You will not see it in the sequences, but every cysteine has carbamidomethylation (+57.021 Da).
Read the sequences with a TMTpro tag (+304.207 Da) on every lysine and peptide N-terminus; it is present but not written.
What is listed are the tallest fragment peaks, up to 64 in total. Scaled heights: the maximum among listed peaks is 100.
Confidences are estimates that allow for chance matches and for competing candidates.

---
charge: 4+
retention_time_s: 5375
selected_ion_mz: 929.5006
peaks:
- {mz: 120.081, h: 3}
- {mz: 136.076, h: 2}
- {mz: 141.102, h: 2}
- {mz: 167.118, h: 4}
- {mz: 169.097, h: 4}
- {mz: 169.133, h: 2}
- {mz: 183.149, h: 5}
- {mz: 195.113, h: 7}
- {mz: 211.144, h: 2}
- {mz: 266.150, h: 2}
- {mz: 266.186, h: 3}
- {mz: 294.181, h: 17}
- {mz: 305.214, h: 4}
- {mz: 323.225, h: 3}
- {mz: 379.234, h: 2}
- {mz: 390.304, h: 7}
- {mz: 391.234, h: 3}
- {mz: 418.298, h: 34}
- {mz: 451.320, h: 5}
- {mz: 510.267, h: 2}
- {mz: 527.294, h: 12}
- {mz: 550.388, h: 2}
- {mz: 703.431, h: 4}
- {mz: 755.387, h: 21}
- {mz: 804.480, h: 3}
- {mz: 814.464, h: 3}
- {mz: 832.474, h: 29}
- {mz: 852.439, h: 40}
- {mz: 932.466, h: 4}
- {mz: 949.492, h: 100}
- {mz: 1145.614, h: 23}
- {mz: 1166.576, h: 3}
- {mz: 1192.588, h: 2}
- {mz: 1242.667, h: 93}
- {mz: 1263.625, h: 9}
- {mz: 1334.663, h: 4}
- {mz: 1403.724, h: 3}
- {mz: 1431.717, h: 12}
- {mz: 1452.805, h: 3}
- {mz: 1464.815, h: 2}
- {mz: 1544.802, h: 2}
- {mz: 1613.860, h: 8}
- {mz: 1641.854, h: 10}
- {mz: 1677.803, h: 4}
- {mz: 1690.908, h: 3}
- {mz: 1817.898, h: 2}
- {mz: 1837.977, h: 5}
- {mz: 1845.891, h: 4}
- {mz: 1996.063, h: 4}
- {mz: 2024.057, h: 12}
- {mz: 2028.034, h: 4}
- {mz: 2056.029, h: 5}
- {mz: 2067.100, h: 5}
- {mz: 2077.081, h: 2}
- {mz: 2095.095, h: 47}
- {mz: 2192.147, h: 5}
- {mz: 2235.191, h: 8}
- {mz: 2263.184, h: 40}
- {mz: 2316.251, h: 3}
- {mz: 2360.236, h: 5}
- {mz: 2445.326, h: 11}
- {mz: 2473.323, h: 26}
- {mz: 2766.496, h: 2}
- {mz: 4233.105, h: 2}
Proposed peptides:
#1 LPSTEPPPQGRPEFWAPAPLPPVPPPMPPGTR 99%
Modifications: only the fixed ones
Molecular formula: C168[13C]7H265N41[15N]2O44S
Share of listed intensity explained: 86%
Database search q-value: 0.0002
Protein: IQ motif and Sec7 domain ArfGEF 2 (Iqsec2, A0A8I6GKX8)
Protein positions: 532-563
Protein's organism: Rattus norvegicus
Observed mass: 3713.973 Da
Fragment assignments: {"527.294": "y5", "755.387": "y7", "852.439": "y8", "949.492": "y9", "1145.614": "y11", "1242.667": "y12", "1452.805": "y14", "418.298": "b1", "703.431": "b4", "832.474": "b5", "1464.815": "b11", "1690.908": "b13", "1837.977": "b14", "2024.057": "b15", "2095.095": "b16", "2192.147": "b17", "2263.184": "b18", "2360.236": "b19", "2473.323": "b20", "2766.496": "b23", "510.267": "y5-NH3", "932.466": "y9-NH3", "814.464": "b5-H2O", "2077.081": "b16-H2O", "390.304": "a1", "804.480": "a5", "1996.063": "a15", "2067.100": "a16", "2235.191": "a18", "2445.326": "a20", "141.102": "AP-CO internal", "167.118": "PP-CO internal", "169.097": "AP internal", "183.149": "PL-CO internal", "195.113": "PP internal", "211.144": "PL internal", "266.150": "PAP internal", "294.181": "PPV internal", "379.234": "PAPL internal", "391.234": "PPVP internal", "120.081": "imm F", "305.214": "tag ion"}

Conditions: The biological material was derived from Rattus norvegicus. Experimental condition: material: hippocampus; time: aged (70 weeks old at start); tmt mix: ethanol gavage and water gavage rats; fraction: 10. Protease for the digest: trypsin. Acquisition instrument: Q Exactive HF.